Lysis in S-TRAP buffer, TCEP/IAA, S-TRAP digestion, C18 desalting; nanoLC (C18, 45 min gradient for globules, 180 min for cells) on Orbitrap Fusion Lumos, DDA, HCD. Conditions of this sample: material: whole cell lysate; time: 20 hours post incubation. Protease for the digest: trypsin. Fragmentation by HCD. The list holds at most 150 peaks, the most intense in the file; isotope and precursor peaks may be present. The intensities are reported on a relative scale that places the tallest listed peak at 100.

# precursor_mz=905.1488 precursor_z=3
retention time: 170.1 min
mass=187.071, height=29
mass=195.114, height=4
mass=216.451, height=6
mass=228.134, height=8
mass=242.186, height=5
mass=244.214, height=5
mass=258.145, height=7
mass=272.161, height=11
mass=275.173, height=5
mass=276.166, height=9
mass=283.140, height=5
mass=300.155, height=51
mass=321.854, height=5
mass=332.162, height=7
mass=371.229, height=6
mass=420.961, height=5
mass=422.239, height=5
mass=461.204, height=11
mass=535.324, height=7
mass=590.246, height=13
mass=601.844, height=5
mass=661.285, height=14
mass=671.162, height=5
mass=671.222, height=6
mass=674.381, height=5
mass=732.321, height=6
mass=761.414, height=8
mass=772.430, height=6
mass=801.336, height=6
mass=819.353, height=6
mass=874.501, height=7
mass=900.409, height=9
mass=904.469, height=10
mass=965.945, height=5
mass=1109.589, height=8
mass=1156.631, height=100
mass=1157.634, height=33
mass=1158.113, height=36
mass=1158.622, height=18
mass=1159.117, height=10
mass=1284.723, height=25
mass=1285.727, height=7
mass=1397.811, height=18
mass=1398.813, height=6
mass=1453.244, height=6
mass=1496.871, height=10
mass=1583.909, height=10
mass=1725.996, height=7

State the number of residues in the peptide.
It has 26 residues.

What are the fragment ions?
276.166 y2 | 674.381 y6 | 761.414 y7 | 874.501 y8 | 1156.631 y11 | 1284.723 y12 | 1397.811 y13 | 1496.871 y14 | 1583.909 y15 | 1725.996 y17 | 1109.589 y21²⁺ | 1158.113 y22²⁺ | 187.071 b2 | 300.155 b3 | 272.161 a3 | 242.186 int. LK | 258.145 int. ASV | 283.140 int. PGQ | 332.162 int. PSF | 371.229 int. ASVL | 461.204 int. PSFE | 590.246 int. PSFEE | 661.285 int. PSFEEA | 1157.634 y11 13C | 1158.622 y22²⁺ 13C | 1159.117 y22²⁺ 13C2 | 1285.727 y12 13C | 1398.813 y13 13C

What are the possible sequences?
GELVPSFEEAASVLKPGQISGIVETR - 0.99

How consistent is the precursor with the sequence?
Error -3.3 ppm vs. calculated m/z 905.1517.

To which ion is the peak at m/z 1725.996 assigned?
The peak at m/z 1725.996 is assigned to y17, which represents the last 17 residues (AASVLKPGQISGIVETR), charge 1+.